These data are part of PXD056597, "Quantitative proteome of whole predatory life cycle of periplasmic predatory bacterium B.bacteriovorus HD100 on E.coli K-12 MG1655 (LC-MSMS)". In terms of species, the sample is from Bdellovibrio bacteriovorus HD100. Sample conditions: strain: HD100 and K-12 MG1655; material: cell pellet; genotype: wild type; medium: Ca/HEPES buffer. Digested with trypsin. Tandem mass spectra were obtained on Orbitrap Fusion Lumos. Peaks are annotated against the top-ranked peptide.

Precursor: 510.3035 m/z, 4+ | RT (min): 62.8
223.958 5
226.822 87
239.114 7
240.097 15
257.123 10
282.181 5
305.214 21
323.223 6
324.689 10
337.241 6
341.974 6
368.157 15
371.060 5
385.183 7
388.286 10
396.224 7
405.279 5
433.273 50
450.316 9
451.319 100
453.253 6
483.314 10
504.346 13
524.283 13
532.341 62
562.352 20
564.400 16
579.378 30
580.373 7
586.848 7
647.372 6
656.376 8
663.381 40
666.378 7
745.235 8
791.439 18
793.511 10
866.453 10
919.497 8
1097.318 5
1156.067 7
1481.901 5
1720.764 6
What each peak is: y1 at 451.319 | y2 at 579.378 | y4 at 793.511 | b1 at 433.273 | b2 at 532.341 | b3 at 663.381 | b4 at 791.439 | b5 at 919.497 | y2-NH3 at 562.352 | a1 at 405.279 | a2 at 504.346 | int(QQ) at 257.123 | int(QQQ) at 385.183 | whole tag at 305.214
Rank 1: (+304.21)-QVMQQQVVTLQK(+304.21)
Confidence: 0.99
Chemical formula: C77[13C]14H158N20[15N]4O25S | Error: -2.6 ppm | Share of listed intensity explained: 55% | Backbone bonds with an ion: 8 of 11 | Organism: Bdellovibrio bacteriovorus